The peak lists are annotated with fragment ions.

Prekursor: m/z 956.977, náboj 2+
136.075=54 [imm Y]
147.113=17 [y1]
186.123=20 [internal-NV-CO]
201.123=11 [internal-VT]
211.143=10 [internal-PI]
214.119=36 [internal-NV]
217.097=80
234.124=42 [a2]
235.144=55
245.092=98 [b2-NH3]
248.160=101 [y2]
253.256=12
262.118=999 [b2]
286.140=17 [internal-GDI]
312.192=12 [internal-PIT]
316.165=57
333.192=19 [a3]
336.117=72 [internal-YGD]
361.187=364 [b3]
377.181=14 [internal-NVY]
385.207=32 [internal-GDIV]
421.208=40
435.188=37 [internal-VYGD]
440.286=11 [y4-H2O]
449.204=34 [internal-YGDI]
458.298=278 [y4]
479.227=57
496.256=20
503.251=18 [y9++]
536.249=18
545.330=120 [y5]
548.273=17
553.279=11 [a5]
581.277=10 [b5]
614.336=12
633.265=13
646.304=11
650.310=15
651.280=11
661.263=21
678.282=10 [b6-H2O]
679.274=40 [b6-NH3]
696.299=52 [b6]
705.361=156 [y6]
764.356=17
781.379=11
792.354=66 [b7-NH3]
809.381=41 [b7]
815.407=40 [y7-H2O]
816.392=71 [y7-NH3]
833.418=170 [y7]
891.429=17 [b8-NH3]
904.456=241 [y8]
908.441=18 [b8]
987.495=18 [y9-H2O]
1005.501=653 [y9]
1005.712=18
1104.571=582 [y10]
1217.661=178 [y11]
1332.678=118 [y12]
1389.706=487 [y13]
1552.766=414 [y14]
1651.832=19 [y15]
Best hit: FNVYGDIVTAQC(+57.02)SPITK (confidence 99%)
Modified residues: carbamidomethylation on C12
Theoretical neutral mass: 1911.9400 Da
Explained intensity: 92%
From protein: FAS1 domain-containing protein (NEMVEDRAFT_v1g170371, A7SGF7)
Protein positions: 72-88
Protein's organism: Nematostella vectensis
Observed mass: 1911.939 Da
Order not shown by the fragments: F1-N2, P14-I15

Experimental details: Organism of origin: Nematostella vectensis. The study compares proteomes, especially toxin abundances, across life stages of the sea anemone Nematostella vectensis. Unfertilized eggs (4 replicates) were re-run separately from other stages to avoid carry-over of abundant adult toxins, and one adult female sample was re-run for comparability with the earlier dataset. The peptides result from digestion with trypsin. Measurements were performed with Q Exactive as the instrument. Processing: isotope clusters collapsed and converted to charge 1; other peaks left as measured.